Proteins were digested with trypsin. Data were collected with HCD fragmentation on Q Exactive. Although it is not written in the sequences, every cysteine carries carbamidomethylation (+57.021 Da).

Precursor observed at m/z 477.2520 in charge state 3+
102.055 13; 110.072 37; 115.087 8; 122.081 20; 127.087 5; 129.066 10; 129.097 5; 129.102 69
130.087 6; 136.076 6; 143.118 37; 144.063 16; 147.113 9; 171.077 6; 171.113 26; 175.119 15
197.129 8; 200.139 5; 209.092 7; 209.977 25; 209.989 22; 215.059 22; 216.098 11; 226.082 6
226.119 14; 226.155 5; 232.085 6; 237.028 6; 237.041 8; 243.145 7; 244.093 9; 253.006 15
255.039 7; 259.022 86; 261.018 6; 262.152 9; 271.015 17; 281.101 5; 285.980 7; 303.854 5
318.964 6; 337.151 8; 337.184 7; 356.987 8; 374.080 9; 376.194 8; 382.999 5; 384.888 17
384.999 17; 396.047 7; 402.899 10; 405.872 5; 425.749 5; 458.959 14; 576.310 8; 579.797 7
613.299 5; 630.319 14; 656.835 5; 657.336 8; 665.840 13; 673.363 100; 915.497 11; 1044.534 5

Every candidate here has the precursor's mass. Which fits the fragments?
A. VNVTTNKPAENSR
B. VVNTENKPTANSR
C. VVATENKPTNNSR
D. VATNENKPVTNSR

Select D (VATNENKPVTNSR). Matched b and y ions per candidate: 4 for A, 4 for B, 4 for C and 12 for D.

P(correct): 0.99
Interpreted peaks:
y6 673.363
a2 143.118
b2 171.113
y1 175.119
y11^2 630.319
y12^2 665.840
imm. E 102.055
y8 915.497
y2 262.152
y5 576.310
y3 376.194
y10^2 579.797
y6^2 337.184
y9 1044.534
y12-H2O^2 656.835